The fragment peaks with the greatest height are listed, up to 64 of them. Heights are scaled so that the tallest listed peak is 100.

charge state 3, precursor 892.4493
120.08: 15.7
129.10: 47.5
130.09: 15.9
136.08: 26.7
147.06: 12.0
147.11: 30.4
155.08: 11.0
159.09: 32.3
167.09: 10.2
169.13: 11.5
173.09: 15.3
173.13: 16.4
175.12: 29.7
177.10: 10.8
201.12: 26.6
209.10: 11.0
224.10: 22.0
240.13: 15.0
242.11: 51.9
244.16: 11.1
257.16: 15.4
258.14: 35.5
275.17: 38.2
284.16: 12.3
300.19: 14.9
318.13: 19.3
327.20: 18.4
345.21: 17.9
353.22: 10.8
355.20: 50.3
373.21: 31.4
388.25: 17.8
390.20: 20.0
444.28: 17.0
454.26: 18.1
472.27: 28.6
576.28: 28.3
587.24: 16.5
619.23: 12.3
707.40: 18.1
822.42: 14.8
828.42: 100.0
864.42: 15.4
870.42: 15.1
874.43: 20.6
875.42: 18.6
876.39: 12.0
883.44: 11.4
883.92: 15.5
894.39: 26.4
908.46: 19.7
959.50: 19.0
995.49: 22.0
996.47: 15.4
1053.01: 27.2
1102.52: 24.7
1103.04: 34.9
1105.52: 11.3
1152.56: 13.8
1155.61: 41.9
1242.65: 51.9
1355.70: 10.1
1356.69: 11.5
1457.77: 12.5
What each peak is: 1242.65 (y11); 242.11 (b3-H2O); 355.20 (b4-H2O); 129.10 (y1-H2O); 1155.61 (y10); 275.17 (y2); 258.14 (y2-NH3); 373.21 (b4); 147.11 (y1); 472.27 (b5); 1053.01 (y20 2+); 136.08 (imm. Y); 201.12 (internal-SL); 1102.52 (y21 2+); 995.49 (y19 2+); 908.46 (y18 2+); 959.50 (y8); 707.40 (y6); 454.26 (b5-H2O); 345.21 (a4); 388.25 (y3); 444.28 (a5); 173.13 (internal-SL-CO); 130.09 (y1-NH3); 257.16 (y2-H2O); 173.09 (b2); 300.19 (internal-SLV); 822.42 (y7); 284.16 (internal-SPV); 244.16 (y4 2+); 155.08 (b2-H2O)
Candidates:
1. ATSLVVDC[Propionamide]GGGSTTISPVHDGYVLQK, probability 90%
Mods: propionamide on C8; Chemical formula: C115H187N31O40S; Calculated monoisotopic mass: 2674.3272 Da; Matched intensity: 55%; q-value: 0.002; Neutral mass: 2674.326 Da; Residues the ladder does not order: A1-T2, S3-L4, G9-I15, P17-V18, G21-Y22

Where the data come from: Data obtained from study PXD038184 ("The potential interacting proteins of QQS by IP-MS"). Sample organism: Arabidopsis thaliana. Enzyme used for proteolysis: trypsin. The peptide ions were fragmented by HCD; the mass spectrometer was LTQ.